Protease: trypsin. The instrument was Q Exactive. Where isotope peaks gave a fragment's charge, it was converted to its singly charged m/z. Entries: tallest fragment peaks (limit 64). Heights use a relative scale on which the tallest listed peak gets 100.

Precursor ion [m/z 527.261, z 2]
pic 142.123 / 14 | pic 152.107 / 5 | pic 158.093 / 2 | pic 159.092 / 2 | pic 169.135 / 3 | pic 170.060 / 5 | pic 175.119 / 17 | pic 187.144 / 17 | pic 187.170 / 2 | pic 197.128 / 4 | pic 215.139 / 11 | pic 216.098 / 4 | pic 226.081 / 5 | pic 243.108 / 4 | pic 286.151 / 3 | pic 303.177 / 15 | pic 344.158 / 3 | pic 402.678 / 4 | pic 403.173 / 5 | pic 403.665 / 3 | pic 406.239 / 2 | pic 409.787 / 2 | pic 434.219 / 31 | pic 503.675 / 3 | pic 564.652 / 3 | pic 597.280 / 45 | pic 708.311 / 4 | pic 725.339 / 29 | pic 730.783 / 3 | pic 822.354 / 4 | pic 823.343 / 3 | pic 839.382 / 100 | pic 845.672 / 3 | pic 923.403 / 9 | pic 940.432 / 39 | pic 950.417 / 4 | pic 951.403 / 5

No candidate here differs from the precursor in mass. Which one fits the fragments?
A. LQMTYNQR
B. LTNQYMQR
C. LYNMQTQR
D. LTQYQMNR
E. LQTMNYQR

Chosen: B (LTNQYMQR).

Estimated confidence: 0.99
Explained peaks: {"158.093": "y1-NH3", "175.119": "y1", "187.144": "a2", "197.128": "b2-H2O", "215.139": "b2", "216.098": "internal-TN", "243.108": "internal-NQ", "286.151": "y2-NH3", "303.177": "y2", "344.158": "internal-TNQ", "434.219": "y3", "597.280": "y4", "708.311": "y5-NH3", "725.339": "y5", "822.354": "y6-NH3", "839.382": "y6", "923.403": "y7-NH3", "940.432": "y7"}